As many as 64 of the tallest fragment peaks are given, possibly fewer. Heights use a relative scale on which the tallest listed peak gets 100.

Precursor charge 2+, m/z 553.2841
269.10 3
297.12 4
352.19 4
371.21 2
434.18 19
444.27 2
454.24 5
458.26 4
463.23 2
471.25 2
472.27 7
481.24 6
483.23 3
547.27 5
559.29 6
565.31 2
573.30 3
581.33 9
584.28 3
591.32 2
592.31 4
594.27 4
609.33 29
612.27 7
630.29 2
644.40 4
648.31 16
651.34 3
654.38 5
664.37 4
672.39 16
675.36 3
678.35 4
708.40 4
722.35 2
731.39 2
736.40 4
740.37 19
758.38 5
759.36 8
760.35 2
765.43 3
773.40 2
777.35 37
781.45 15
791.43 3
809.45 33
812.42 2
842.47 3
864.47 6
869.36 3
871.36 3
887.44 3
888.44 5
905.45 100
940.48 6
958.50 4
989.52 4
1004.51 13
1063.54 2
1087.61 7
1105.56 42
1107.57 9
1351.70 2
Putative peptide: TVKETIHMF - 0.99
Mass error: -9.1 ppm | Bonds covered: 8 of 8 | Protein: WD and tetratricopeptide repeats protein 1 (WDTC1, Q8N5D0) | Location: 122-130 | Protein's organism: Homo sapiens | Observed mass: 1104.554 Da
Fragment ions: 297.12 (y2) | 434.18 (y3) | 547.27 (y4) | 648.31 (y5) | 777.35 (y6) | 905.45 (y7) | 1004.51 (y8) | 458.26 (b4) | 672.39 (b6) | 809.45 (b7) | 940.48 (b8) | 630.29 (y5-H2O) | 887.44 (y7-H2O) | 654.38 (b6-H2O) | 791.43 (b7-H2O) | 644.40 (a6) | 781.45 (a7) | 1105.56 (precursor) | 269.10 (HM internal) | 352.19 (TIH internal) | 472.27 (KETI internal) | 481.24 (ETIH internal) | 483.23 (TIHM internal)

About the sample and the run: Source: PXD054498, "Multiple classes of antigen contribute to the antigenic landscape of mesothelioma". Taxon: Homo sapiens. The sample: material: pleural effusion cells; clinical group: epithelioid malignant pleural mesothelioma; extract: HLA class I peptides (W6/32 immunoprecipitation). These peptides were analyzed without prior protease digestion. The data come from Bruker Daltonics timsTOF series.